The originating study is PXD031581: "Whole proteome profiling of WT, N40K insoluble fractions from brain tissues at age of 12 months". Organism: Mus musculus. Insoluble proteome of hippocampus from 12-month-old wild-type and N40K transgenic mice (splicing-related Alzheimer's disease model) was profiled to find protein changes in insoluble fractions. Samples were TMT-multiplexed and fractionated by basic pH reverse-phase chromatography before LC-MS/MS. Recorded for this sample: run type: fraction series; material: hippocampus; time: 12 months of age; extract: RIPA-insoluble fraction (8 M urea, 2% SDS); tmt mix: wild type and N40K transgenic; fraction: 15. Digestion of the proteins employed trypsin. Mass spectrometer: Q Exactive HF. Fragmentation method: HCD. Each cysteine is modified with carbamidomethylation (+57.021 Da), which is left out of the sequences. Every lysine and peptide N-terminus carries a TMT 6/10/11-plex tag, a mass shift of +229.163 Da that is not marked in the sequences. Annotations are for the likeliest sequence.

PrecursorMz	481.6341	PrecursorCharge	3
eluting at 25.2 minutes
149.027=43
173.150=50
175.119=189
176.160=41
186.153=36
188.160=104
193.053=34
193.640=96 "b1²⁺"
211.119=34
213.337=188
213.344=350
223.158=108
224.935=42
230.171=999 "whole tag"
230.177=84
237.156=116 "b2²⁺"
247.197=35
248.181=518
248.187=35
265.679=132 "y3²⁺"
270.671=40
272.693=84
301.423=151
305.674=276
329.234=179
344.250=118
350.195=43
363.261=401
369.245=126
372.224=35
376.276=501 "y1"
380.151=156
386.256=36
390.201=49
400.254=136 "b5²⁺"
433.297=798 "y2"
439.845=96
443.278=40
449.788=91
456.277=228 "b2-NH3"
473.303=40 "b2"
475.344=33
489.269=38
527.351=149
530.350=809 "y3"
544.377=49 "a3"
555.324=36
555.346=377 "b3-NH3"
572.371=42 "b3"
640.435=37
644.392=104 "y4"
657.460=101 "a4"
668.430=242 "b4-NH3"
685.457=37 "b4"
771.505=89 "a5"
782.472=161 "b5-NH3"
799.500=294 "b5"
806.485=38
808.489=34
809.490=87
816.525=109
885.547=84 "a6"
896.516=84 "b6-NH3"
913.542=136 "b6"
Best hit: RSVLNNPGK
Assignment confidence: confident
Modifications: only the fixed ones
Calculated mass: 1441.8771 Da
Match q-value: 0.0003
From protein: Voltage-dependent L-type calcium channel subunit beta-3 (Cacnb3, P54285)
Organism: Mus musculus
Precursor neutral mass: 1441.880 Da
Order taken from the database: none